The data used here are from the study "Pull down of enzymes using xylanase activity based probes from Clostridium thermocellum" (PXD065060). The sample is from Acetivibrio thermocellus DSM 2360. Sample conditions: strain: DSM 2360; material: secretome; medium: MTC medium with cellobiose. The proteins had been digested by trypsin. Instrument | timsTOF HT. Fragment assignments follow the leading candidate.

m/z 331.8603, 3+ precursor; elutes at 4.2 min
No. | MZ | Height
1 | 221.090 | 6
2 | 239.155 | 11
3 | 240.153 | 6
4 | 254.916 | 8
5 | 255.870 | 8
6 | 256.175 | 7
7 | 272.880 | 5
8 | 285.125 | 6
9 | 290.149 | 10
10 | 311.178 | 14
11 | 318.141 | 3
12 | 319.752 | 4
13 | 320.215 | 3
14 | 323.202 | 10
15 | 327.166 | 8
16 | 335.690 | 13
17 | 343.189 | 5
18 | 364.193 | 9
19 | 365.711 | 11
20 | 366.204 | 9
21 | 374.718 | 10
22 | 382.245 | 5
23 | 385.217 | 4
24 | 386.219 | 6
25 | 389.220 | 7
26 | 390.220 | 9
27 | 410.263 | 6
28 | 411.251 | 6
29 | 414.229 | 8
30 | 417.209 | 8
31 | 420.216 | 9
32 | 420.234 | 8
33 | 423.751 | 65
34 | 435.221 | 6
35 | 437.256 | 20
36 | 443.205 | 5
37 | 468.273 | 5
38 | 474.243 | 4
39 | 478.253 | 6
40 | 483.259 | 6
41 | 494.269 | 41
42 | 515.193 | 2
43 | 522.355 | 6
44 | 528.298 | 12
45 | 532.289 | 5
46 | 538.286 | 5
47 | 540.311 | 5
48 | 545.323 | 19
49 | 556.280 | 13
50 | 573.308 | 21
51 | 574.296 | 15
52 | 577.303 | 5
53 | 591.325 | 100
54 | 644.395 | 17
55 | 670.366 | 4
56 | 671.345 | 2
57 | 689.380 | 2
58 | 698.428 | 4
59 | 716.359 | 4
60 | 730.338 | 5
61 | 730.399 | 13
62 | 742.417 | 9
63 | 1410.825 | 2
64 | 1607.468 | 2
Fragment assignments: 221.090: int(GY) | 256.175: y2-H2O | 365.711: y6-NH3++ | 386.219: b3-NH3 | 420.216: y3-NH3 | 423.751: y7++ | 437.256: y3 | 474.243: int(RPGY) | 494.269: y4 | 574.296: y5-NH3 | 591.325: y5 | 730.399: y6-NH3
Matches:
* FVRPGYVR 0.95
Formula: C47H72N14O10
Calculated monoisotopic mass: 992.5556 Da
Error: +3.5 ppm
Explained intensity: 44%
Bond coverage: 4 of 7
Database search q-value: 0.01
Protein: Carbohydrate binding family 6 (Cthe_3012, A3DJS9)
Neutral mass: 992.559 Da
Residues the ladder does not order: V2-R3, Y6-R8